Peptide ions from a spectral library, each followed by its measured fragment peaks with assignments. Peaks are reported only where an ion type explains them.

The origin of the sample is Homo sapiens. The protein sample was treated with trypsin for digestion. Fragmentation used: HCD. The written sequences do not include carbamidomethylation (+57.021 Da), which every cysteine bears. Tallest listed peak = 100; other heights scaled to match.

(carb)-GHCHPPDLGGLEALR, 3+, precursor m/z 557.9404
175.119(66) = y1
238.094(14) = b2
288.203(19) = y2
310.141(14) = internal-PPD
359.240(14) = y3
398.124(20) = b3
422.661(54) = b7 2+
488.284(24) = y4
507.188(15) = a4
520.789(16) = y10 2+
535.183(37) = b4
569.317(100) = y11 2+
658.388(24) = y6
715.411(59) = y7
828.494(19) = y8
1040.573(15) = y10
P(correct): 99%

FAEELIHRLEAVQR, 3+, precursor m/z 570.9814
120.081(88) = immonium F
175.119(16) = y1
191.118(39) = a2
219.113(33) = b2
348.155(8) = b3
436.260(9) = y7 2+
498.278(7) = y12 3+
504.786(21) = y8 2+
521.958(9) = y13 3+
561.330(19) = y9 2+
617.872(18) = y10 2+
673.391(4) = y11-H2O 2+
682.398(25) = y11 2+
737.905(11) = y12-H2O 2+
746.916(100) = y12 2+
782.432(58) = y13 2+
P(correct): 99%

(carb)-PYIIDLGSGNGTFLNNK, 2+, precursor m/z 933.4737
141.066(23) = b1
261.156(21) = y2
276.134(26) = a2
304.130(93) = b2
358.172(8) = y3-NH3
375.201(23) = y3
389.219(25) = a3
417.214(100) = b3
530.298(26) = b4
635.354(9) = y5
645.328(20) = b5
718.381(23) = y6-H2O
793.421(8) = y7
964.477(7) = y9
1051.518(20) = y10
1108.537(51) = y11
1221.624(9) = y12
1336.661(31) = y13
1449.737(19) = y14
P(correct): 99%

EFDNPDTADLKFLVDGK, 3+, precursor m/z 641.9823
120.081(31) = immonium F
129.102(26) = y1-H2O
204.134(50) = y2
213.087(14) = internal-PD
230.076(18) = internal-DN
249.123(43) = a2
259.107(32) = b2-H2O
314.135(12) = internal-PDT
319.161(25) = y3
374.134(15) = b3-H2O
418.229(17) = y4
460.284(13) = y8 2+
500.195(15) = internal-PDTAD
531.314(15) = y5
603.839(23) = y11 2+
661.352(18) = y12 2+
678.382(38) = y6
700.872(22) = y13-H2O 2+
709.879(100) = y13 2+
806.476(14) = y7
815.907(9) = y15-NH3 2+
824.419(10) = y15 2+
919.559(10) = y8
1034.594(12) = y9
1105.621(9) = y10
1206.682(7) = y11
P(correct): 99%